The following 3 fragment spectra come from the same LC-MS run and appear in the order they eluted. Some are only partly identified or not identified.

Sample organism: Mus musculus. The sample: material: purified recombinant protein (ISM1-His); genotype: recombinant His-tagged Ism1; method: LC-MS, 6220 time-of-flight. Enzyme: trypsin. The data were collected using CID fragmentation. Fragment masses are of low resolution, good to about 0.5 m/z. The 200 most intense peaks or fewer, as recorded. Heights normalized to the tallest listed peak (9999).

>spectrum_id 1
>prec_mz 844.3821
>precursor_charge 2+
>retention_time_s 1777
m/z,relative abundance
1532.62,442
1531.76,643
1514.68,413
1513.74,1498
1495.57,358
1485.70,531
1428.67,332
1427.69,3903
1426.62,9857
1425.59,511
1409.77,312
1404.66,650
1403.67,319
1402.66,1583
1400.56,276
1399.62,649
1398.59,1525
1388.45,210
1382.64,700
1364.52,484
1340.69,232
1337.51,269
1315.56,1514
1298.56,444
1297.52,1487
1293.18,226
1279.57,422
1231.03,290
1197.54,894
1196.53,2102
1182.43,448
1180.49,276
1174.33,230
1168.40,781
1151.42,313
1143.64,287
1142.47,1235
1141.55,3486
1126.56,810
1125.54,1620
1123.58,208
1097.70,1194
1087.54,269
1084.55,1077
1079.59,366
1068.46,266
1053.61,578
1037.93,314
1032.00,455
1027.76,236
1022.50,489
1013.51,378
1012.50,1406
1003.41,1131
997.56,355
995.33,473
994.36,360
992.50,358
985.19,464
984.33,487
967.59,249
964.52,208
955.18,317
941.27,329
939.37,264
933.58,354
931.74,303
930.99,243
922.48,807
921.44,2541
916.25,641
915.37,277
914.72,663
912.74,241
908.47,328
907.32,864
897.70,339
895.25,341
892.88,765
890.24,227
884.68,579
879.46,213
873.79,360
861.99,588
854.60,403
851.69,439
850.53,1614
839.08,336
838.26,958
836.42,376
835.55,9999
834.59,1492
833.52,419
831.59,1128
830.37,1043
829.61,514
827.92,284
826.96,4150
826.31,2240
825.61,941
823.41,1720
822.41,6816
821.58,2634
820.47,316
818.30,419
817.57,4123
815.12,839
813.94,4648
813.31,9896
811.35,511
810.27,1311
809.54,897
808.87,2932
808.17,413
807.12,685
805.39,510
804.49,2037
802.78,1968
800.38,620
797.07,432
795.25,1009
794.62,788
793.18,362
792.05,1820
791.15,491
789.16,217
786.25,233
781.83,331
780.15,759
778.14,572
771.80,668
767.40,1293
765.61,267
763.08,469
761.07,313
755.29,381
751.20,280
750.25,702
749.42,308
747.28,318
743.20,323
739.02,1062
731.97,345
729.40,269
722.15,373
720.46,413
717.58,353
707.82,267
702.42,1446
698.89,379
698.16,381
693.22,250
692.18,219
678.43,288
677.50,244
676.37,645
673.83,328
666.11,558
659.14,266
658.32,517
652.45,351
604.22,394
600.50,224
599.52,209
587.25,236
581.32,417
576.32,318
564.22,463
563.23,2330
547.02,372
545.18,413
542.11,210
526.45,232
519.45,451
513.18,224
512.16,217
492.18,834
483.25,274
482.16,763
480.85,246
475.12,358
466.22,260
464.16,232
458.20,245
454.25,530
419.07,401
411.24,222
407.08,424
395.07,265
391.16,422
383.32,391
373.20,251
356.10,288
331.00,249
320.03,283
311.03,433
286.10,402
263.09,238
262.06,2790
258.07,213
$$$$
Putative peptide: [+27.9949]-TRSC[+71.0371]GYAC[+71.0371]IATESR
Estimated probability: 0.40
Observed mass: 1686.750 Da
What each peak is:
- y2, 262.06
- b2, 286.10
- y3, 391.16
- y4, 492.18
- y5, 563.23
- y5 isotope, 564.22
- b5-NH3, 587.25
- b5, 604.22
- y6, 676.37
- y6 isotope, 677.50
- b6-NH3, 750.25
- b6-NH3 isotope, 751.20
- b6, 767.40
- prec-H2O²⁺, 835.55
- b7, 838.26
- b7 isotope, 839.08
- y7, 850.53
- y7 isotope, 851.69
- y8, 921.44
- y8 isotope, 922.48
- b8-H2O, 994.36
- b8-NH3, 995.33
- b8, 1012.50
- b8 isotope, 1013.51
- y9, 1084.55
- b9, 1125.54
- b9 isotope, 1126.56
- y10, 1141.55
- y10 isotope, 1142.47
- b10, 1196.53
- b10 isotope, 1197.54
- b11-H2O, 1279.57
- b11, 1297.52
- y11, 1315.56
- a12, 1398.59
- y12, 1402.66
- y12 isotope, 1403.67
- b12, 1426.62
- b12 isotope, 1427.69
- b13, 1513.74
- b13 isotope, 1514.68

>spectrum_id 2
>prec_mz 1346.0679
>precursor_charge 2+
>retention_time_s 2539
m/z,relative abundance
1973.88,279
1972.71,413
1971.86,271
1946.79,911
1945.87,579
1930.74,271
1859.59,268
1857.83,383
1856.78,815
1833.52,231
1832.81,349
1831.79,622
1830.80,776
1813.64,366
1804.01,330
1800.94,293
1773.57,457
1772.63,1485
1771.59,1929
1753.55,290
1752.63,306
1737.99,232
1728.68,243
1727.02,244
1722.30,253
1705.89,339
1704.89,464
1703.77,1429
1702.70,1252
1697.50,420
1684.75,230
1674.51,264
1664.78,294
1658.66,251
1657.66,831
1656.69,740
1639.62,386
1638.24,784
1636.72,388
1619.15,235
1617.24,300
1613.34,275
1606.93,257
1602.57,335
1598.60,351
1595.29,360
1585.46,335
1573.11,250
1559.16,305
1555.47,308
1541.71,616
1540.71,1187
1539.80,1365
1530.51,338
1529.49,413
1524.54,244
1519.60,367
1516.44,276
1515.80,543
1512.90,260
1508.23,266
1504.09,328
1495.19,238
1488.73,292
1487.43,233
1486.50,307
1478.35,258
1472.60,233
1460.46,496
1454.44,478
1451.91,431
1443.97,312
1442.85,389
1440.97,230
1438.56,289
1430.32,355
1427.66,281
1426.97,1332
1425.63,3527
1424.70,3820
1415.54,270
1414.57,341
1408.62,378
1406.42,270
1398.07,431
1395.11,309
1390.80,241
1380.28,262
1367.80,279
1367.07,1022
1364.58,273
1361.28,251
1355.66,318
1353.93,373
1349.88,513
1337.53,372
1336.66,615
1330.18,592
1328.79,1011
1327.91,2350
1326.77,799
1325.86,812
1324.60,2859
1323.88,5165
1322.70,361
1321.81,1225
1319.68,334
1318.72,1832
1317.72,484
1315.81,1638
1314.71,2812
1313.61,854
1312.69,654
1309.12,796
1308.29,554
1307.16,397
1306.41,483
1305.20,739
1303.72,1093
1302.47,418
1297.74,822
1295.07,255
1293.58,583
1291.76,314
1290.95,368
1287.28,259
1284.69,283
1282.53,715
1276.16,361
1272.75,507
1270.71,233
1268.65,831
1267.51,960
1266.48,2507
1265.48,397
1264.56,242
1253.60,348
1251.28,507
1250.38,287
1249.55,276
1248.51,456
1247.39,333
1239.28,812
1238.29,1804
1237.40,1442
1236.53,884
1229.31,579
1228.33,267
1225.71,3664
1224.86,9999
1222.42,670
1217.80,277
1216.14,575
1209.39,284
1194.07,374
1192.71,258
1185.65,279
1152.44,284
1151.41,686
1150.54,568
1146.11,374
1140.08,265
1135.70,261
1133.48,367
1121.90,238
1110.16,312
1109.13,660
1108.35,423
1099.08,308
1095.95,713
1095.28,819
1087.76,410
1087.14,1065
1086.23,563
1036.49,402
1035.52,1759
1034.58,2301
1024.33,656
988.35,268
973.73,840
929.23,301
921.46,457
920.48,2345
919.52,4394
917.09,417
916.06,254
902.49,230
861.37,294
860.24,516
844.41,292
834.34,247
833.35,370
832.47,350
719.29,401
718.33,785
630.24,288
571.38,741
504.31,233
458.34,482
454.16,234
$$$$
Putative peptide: (fo)-TNSGDQDDKYDSTSDDSNFLSVPR
Estimated probability: 0.65
Observed mass: 2690.121 Da
What each peak is:
- y4, 458.34
- y5, 571.38
- y7, 832.47
- a8, 833.35
- y8-NH3, 902.49
- y8, 919.52
- y8 isotope, 920.48
- y17²⁺, 973.73
- y9, 1034.58
- y9 isotope, 1035.52
- y19²⁺, 1095.28
- y22²⁺, 1224.86
- y11, 1236.53
- b11, 1267.51
- b11 isotope, 1268.65
- y13, 1424.70
- y13 isotope, 1425.63
- b13-NH3, 1438.56
- y14, 1539.80
- y14 isotope, 1540.71
- b15-H2O, 1639.62
- b15, 1657.66
- b15 isotope, 1658.66
- y15-H2O, 1684.75
- y15, 1702.70
- y15 isotope, 1703.77
- y16, 1830.80
- y16 isotope, 1831.79
- y17, 1945.87

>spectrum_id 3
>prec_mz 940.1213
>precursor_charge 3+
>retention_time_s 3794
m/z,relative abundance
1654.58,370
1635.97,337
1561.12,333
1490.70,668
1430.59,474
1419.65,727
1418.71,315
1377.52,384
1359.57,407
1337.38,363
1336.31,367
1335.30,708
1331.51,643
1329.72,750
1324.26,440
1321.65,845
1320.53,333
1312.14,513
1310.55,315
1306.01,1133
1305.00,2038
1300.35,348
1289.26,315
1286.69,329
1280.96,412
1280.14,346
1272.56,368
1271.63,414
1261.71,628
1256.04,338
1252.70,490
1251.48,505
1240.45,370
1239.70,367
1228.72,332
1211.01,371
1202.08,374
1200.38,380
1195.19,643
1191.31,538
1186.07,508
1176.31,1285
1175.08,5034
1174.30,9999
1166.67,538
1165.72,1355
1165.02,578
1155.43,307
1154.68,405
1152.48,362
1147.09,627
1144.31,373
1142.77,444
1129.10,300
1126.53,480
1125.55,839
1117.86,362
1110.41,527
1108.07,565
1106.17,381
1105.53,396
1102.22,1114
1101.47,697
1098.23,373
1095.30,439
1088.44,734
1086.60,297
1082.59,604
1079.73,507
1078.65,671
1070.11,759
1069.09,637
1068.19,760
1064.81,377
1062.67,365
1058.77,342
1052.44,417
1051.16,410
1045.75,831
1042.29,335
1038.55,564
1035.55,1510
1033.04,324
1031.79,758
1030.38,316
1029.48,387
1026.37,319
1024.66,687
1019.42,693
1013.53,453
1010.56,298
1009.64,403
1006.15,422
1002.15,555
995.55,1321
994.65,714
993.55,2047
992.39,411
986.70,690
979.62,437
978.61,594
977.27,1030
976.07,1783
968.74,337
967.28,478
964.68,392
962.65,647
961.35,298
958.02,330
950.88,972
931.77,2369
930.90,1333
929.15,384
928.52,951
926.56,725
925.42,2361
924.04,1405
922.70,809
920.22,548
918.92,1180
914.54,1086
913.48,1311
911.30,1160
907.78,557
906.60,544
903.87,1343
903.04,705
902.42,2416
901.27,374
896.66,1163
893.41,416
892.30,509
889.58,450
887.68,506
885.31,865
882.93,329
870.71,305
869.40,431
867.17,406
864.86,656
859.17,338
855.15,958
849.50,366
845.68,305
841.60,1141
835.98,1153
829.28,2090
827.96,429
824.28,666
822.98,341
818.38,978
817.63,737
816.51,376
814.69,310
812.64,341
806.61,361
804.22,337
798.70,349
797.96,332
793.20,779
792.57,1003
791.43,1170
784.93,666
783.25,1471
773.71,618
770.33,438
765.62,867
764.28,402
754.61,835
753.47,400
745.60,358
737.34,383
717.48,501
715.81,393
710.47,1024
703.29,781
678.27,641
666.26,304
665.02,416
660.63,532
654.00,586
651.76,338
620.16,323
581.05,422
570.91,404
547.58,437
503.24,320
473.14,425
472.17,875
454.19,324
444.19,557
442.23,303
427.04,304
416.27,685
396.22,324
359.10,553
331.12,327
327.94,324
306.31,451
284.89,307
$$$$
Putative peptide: LPSC[+71.0371]PC[+71.0371]SYPTEVAYSTADIFDRIK
Estimated probability: 0.90
Protein match: Isthmin-1 (Ism1, A2ATD1)
Position in protein: 309-332
Protein's organism: Mus musculus
Observed mass: 2817.342 Da
What each peak is:
- b4, 472.17
- b12²⁺, 710.47
- y20³⁺, 783.25
- y6, 791.43
- b14-H2O²⁺, 818.38
- y7, 906.60
- y16²⁺, 913.48
- b8, 993.55
- b8 isotope, 994.65
- y9, 1078.65
- y9 isotope, 1079.73
- y19²⁺, 1125.55
- y10, 1165.72
- y10 isotope, 1166.67
- y20²⁺, 1174.30
- y22²⁺, 1305.00
- b12, 1419.65
- b13, 1490.70